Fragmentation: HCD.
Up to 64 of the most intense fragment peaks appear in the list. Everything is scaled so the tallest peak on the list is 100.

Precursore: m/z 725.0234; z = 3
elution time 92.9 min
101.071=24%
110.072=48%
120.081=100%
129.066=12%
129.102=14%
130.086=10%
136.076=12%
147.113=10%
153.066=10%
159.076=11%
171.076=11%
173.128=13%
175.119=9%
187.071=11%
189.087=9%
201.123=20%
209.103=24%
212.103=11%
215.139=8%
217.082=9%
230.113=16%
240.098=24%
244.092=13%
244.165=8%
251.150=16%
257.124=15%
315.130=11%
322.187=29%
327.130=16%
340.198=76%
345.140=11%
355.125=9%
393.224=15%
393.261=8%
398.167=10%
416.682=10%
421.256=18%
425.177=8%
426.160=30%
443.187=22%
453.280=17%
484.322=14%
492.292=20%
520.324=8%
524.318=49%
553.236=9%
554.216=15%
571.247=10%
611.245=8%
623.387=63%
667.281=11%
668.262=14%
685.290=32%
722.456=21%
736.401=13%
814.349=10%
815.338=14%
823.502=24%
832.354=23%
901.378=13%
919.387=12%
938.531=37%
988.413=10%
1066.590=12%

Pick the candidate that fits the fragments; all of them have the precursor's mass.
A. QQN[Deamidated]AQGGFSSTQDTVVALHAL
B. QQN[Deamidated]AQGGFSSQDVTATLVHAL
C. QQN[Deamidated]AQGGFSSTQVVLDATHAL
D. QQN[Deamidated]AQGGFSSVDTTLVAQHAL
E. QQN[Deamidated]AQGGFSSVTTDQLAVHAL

Answer: A (QQN[Deamidated]AQGGFSSTQDTVVALHAL). The b and y ions that match come to 14 for A, 7 for B, 9 for C, 7 for D and 8 for E.

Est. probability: 90%
Competing matches: QQ[Deamidated]NAQGGFSSTQDTVVALHAL, 5%
Fragment assignments for the leading candidate:
mz,ion
340.198,y3 +HAL
453.280,y4 +L
524.318,y5 +A
623.387,y6 +V
722.456,y7 +V
823.502,y8 +T
938.531,y9 +D
1066.590,y10 +Q
257.124,b2 +QQ
443.187,b4 +N[Deamidated]A
571.247,b5 +Q
685.290,b7 +GG
832.354,b8 +F
919.387,b9 +S
322.187,y3-H2O
240.098,b2-NH3
355.125,b3-NH3
425.177,b4-H2O
426.160,b4-NH3
553.236,b5-H2O
554.216,b5-NH3
611.245,b6-NH3
667.281,b7-H2O
668.262,b7-NH3
814.349,b8-H2O
815.338,b8-NH3
901.378,b9-H2O
988.413,b10-H2O
101.071,a1
159.076,internal N[Deamidated]A-CO
171.076,internal ST-H2O
173.128,internal TV-CO
187.071,internal N[Deamidated]A
189.087,internal ST
201.123,internal TV
209.103,internal HA
212.103,internal TQ-H2O
217.082,internal DT
230.113,internal TQ
244.092,internal QN[Deamidated]
251.150,internal LH
315.130,internal QN[Deamidated]A
327.130,internal TQD-H2O
345.140,internal TQD
393.224,internal ALHA
421.256,internal VALH
110.072,imm. H
120.081,imm. F